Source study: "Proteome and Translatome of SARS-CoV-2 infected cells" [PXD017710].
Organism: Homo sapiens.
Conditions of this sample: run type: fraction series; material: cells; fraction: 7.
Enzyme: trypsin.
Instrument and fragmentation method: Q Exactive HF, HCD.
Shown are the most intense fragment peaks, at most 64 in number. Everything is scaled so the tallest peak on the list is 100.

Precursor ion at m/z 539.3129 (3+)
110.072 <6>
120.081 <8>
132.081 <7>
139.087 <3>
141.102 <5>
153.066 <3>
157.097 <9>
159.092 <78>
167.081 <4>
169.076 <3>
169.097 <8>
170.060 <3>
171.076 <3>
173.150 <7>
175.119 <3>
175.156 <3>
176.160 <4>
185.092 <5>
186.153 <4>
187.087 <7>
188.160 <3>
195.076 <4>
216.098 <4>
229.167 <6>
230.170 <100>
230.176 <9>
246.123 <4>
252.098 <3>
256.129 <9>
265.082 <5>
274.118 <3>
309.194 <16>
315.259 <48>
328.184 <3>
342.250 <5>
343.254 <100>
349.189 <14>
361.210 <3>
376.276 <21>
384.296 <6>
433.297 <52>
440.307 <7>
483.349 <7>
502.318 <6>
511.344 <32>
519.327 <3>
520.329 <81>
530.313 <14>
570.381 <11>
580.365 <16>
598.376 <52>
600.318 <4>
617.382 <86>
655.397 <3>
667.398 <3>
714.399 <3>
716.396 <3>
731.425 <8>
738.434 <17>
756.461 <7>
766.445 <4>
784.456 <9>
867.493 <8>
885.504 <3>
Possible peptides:
1) [+229.1629]-IPASWTNPSGK[+229.1629] (0.99)
Formula: C68[13C]8H120N16[15N]2O20
Calculated mass: 1614.9135 Da
Precursor mass error: +2.1 ppm
Intensity explained: 82%
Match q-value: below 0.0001
Taxon: Homo sapiens
Measured neutral mass: 1614.917 Da
Interpreted peaks:
ion	m/z
int PA-CO	141.10
int PS-CO	157.10
W immonium	159.09
int PS-H2O	167.08
int PA	169.10
int PS	185.09
int TN	216.10
whole tag	230.17
int SW-CO	246.12
int PAS	256.13
int SW	274.12
y4^2	309.19
a1	315.26
b1	343.25
y1	376.28
y2	433.30
b2	440.31
a3	483.35
y3-H2O	502.32
b3	511.34
y3	520.33
a4	570.38
b4-H2O	580.37
b4	598.38
y4	617.38
y5-NH3	714.40
y5	731.43
a5	756.46
b5-H2O	766.45
b5	784.46
b6-H2O	867.49
b6	885.50